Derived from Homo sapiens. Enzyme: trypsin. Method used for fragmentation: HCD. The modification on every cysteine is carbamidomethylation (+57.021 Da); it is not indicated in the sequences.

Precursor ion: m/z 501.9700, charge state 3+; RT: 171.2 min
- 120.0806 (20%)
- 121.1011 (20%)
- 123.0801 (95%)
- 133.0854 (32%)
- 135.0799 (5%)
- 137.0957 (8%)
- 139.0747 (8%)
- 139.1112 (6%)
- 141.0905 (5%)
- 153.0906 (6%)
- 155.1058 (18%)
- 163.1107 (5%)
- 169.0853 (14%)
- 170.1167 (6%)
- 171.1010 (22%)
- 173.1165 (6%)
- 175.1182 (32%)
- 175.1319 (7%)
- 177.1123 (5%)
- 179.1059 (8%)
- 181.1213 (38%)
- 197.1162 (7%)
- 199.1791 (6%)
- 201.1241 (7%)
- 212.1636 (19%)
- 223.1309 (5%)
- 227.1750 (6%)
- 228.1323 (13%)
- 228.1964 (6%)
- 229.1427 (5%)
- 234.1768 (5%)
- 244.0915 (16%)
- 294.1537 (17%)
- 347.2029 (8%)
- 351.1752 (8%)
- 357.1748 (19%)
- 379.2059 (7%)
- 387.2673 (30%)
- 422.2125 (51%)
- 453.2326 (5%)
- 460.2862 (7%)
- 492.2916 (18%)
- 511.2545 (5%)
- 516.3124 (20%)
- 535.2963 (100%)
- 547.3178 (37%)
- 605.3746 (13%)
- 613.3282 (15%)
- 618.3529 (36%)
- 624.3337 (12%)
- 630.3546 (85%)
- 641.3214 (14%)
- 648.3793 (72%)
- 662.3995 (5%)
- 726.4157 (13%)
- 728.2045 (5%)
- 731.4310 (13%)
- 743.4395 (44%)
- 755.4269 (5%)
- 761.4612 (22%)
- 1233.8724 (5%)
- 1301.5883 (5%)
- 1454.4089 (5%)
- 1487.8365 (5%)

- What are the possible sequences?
  [Carbamyl]-IHGALLILNELVR
Confidence: 99%

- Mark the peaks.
  175.1182: y1; 199.1791: LL-CO internal; 227.1750: LL internal; 228.1323: LN internal; 244.0915: NE internal; 294.1537: b2; 351.1752: b3; 357.1748: LNE internal; 379.2059: HGAL internal; 387.2673: y3; 422.2125: b4; 516.3124: y4; 535.2963: b5; 613.3282: y5-NH3; 630.3546: y5; 648.3793: b6; 726.4157: y6-NH3; 743.4395: y6; 761.4612: b7

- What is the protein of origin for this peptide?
  Serine/threonine-protein kinase mTOR (MTOR, P42345), residues 261 to 273.

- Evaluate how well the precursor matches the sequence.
  The calculated value is m/z 501.9717, and the resulting error is -3.4 ppm.